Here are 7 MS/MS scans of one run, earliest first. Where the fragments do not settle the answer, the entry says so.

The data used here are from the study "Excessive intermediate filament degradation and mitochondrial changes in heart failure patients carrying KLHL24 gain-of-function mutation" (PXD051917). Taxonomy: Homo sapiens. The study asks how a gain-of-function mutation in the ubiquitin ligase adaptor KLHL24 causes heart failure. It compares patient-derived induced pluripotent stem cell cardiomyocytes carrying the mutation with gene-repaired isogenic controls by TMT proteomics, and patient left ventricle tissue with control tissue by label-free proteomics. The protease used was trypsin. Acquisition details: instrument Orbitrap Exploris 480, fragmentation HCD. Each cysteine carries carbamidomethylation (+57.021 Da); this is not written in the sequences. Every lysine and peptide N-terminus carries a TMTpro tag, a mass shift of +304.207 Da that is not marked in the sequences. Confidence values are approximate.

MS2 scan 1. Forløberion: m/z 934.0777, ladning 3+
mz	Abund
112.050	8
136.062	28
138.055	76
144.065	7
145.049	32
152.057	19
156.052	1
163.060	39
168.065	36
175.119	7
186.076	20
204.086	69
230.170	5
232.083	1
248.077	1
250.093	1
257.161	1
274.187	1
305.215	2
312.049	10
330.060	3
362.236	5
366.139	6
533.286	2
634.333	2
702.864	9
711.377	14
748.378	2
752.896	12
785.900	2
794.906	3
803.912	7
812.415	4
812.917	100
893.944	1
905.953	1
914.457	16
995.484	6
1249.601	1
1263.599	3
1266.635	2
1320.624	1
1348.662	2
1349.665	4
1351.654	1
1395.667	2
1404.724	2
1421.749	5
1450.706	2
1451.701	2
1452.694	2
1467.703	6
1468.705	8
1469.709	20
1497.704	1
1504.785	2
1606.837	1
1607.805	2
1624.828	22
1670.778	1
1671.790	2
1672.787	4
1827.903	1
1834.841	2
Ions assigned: [(812.917, "Y1 2+"), (138.055, "ox HexNAc fragment"), (204.086, "ox HexNAc"), (168.065, "ox HexNAc-2H2O"), (1624.828, "Y1"), (186.076, "ox HexNAc-H2O"), (914.457, "Y2 2+"), (711.377, "Y0 2+"), (175.119, "y1"), (144.065, "ox HexNAc fragment"), (995.484, "Y3 2+"), (366.139, "ox HexHexNAc"), (1421.749, "Y0"), (362.236, "b1"), (533.286, "y4"), (305.215, "tag ion"), (748.378, "y6"), (634.333, "y5"), (274.187, "y2"), (257.161, "y2-NH3"), (1827.903, "Y2")]
Peptide candidates:
1. GPTNNTCVVR, carrying an N-glycan of composition HexNAc2Hex6 (+1378.476 Da) at an undetermined site (90%)

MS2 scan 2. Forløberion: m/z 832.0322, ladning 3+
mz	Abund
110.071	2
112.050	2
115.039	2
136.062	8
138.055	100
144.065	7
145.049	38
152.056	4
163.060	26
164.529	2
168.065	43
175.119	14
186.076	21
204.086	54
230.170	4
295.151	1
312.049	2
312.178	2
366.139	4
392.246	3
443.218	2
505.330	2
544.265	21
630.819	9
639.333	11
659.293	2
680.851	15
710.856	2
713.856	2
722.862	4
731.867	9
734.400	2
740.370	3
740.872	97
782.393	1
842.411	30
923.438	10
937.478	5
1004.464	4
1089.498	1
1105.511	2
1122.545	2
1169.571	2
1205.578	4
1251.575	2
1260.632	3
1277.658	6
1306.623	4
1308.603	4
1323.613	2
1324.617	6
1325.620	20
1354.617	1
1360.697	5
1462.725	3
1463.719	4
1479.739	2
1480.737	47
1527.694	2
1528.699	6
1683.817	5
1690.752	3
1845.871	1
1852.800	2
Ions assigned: [(138.055, "ox HexNAc fragment"), (740.872, "Y1 2+"), (204.086, "ox HexNAc"), (1480.737, "Y1"), (168.065, "ox HexNAc-2H2O"), (842.411, "Y2 2+"), (186.076, "ox HexNAc-H2O"), (544.265, "y4"), (175.119, "y1"), (639.333, "Y0 2+"), (923.438, "Y3 2+"), (144.065, "ox HexNAc fragment"), (1277.658, "Y0"), (1683.817, "Y2"), (366.139, "ox HexHexNAc"), (1004.464, "Y4 2+"), (392.246, "b1"), (659.293, "y5"), (110.071, "immonium H"), (312.178, "y2"), (443.218, "y3"), (734.400, "b4"), (505.330, "b2"), (295.151, "y2-NH3"), (1845.871, "Y3")]
Peptide candidates:
1. SLN(HexNAc2Hex5)DTMHR (90%)
Formula: C92[13C]7H165N17[15N]2O52S
Calculated monoisotopic mass: 2493.0747 Da

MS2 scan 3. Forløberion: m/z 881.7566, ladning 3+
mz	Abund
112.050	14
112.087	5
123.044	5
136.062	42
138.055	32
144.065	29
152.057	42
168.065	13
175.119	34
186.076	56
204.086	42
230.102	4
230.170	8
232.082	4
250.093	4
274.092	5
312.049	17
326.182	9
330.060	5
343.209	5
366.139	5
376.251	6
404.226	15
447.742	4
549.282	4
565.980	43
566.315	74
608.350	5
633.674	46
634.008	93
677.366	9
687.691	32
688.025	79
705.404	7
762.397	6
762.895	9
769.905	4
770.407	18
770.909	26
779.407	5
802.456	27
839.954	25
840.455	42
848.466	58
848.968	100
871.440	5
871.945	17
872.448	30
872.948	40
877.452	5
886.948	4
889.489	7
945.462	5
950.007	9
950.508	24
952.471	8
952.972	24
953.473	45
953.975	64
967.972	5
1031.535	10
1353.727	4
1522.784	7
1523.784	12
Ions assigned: [(848.968, "Y0 2+ isotope"), (634.008, "Y1 3+ isotope"), (566.315, "Y0 3+ isotope"), (848.466, "Y0 2+"), (186.076, "ox HexNAc-H2O"), (633.674, "Y1 3+"), (565.980, "Y0 3+"), (204.086, "ox HexNAc"), (175.119, "y1"), (138.055, "ox HexNAc fragment"), (144.065, "ox HexNAc fragment"), (802.456, "y8"), (404.226, "b5 2+"), (168.065, "ox HexNAc-2H2O"), (326.182, "y3-NH3"), (677.366, "b11 2+"), (950.007, "Y1 2+"), (705.404, "y7"), (889.489, "y9"), (376.251, "b1"), (274.092, "ox NeuAc-H2O"), (366.139, "ox HexHexNAc"), (608.350, "y6"), (112.087, "immonium R-NH3"), (343.209, "y3"), (877.452, "b6-NH3"), (447.742, "b6 2+"), (1353.727, "b11")]
Peptide candidates:
1. AMSGRSPPPPAPAR and O-linked sugar of composition HexNAc1Hex1NeuAc2 (+947.323 Da), position not fixed by the fragments (90%)

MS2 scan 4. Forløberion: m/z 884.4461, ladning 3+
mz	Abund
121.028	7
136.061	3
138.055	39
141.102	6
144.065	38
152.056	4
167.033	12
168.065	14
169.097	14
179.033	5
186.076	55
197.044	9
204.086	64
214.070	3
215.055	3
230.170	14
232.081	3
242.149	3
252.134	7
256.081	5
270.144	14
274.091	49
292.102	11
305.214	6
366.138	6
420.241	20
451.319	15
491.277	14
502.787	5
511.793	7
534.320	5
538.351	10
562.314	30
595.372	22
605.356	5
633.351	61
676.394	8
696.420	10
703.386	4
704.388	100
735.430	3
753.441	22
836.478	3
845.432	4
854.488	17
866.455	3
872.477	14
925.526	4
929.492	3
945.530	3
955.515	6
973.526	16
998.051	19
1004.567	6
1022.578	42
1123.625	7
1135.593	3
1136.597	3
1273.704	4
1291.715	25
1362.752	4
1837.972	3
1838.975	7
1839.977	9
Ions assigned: [(704.388, "b5"), (204.086, "ox HexNAc"), (633.351, "b4"), (186.076, "ox HexNAc-H2O"), (274.091, "ox NeuAc-H2O"), (1022.578, "y8"), (138.055, "ox HexNAc fragment"), (144.065, "ox HexNAc fragment"), (562.314, "b3"), (1291.715, "y11"), (753.441, "y5"), (595.372, "y3"), (420.241, "b1"), (998.051, "Y0 2+"), (854.488, "y6"), (973.526, "b8"), (451.319, "y1"), (270.144, "internal PAT"), (169.097, "internal AP"), (872.477, "b7"), (491.277, "b2"), (168.065, "ox HexNAc-2H2O"), (292.102, "ox NeuAc"), (538.351, "y2"), (696.420, "y4"), (676.394, "a5"), (1123.625, "y9"), (511.793, "y8 2+"), (252.134, "internal PAT-H2O"), (305.214, "tag ion"), (955.515, "b8-H2O"), (141.102, "internal AP-CO"), (366.138, "ox HexHexNAc"), (1004.567, "y8-H2O"), (605.356, "a4"), (502.787, "y8-H2O 2+"), (534.320, "a3"), (1362.752, "y12"), (925.526, "y7"), (1273.704, "y11-H2O"), (836.478, "y6-H2O"), (735.430, "y5-H2O"), (945.530, "a8")]
Peptide candidates:
1. DAAAAPATPATGTGSK with O-linked sugar of composition HexNAc1Hex1NeuAc1 (+656.228 Da); the site is not settled (90%)

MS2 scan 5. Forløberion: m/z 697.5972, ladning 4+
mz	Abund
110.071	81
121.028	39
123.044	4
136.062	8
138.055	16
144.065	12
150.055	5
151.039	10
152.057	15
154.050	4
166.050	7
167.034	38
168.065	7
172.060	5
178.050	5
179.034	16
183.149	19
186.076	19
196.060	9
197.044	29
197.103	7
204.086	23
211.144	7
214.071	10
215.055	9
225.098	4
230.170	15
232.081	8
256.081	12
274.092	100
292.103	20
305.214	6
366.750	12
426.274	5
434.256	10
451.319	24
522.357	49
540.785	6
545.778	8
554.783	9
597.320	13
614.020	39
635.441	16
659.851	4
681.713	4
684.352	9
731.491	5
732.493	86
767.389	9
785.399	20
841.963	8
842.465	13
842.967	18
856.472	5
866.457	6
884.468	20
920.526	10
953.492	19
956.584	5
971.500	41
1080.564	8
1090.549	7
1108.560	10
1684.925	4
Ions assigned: [(274.092, "ox NeuAc-H2O"), (732.493, "y4"), (110.071, "immonium H"), (522.357, "y2"), (971.500, "b6"), (614.020, "Y0 3+"), (451.319, "y1"), (204.086, "ox HexNAc"), (292.103, "ox NeuAc"), (884.468, "b5"), (785.399, "b4"), (953.492, "b6-H2O"), (183.149, "internal PI-CO"), (186.076, "ox HexNAc-H2O"), (138.055, "ox HexNAc fragment"), (635.441, "y3"), (597.320, "b2"), (144.065, "ox HexNAc fragment"), (366.750, "y4 2+"), (920.526, "Y0 2+"), (434.256, "b1"), (1108.560, "b7"), (684.352, "b3"), (554.783, "b7 2+"), (767.389, "b4-H2O"), (545.778, "b7-H2O 2+"), (1080.564, "a7"), (168.065, "ox HexNAc-2H2O"), (211.144, "internal PI"), (197.103, "internal SH-CO"), (1090.549, "b7-H2O"), (305.214, "tag ion"), (866.457, "b5-H2O"), (956.584, "y6"), (856.472, "a5"), (225.098, "internal SH"), (659.851, "b9 2+"), (681.713, "Y1 3+")]
Peptide candidates:
1. EYSTVSHPIAK and O-linked sugar of composition HexNAc1Hex1NeuAc2 (+947.323 Da), position not fixed by the fragments (90%)

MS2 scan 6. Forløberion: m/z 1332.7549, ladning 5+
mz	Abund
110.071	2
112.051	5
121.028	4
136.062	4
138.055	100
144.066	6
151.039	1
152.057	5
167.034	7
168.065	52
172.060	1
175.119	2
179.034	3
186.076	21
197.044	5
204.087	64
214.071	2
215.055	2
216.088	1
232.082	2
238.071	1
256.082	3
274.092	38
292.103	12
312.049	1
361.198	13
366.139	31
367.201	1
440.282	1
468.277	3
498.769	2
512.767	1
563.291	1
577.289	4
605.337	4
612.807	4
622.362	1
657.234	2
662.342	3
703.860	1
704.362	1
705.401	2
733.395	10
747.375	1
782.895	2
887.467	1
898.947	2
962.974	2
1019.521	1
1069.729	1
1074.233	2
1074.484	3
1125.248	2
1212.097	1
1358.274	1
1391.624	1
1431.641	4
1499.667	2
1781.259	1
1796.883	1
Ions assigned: none
Peptide candidates: no peptide assigned

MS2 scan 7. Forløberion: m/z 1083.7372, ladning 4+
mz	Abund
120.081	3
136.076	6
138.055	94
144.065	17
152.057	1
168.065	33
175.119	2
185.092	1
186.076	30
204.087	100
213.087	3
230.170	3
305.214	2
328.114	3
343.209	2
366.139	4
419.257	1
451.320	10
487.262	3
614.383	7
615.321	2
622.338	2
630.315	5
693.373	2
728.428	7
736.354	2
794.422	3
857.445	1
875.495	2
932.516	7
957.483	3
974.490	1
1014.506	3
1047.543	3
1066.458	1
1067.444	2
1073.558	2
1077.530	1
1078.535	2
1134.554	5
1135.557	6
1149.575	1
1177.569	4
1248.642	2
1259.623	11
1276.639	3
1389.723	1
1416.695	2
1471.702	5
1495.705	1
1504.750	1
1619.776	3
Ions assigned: none
Peptide candidates: unknown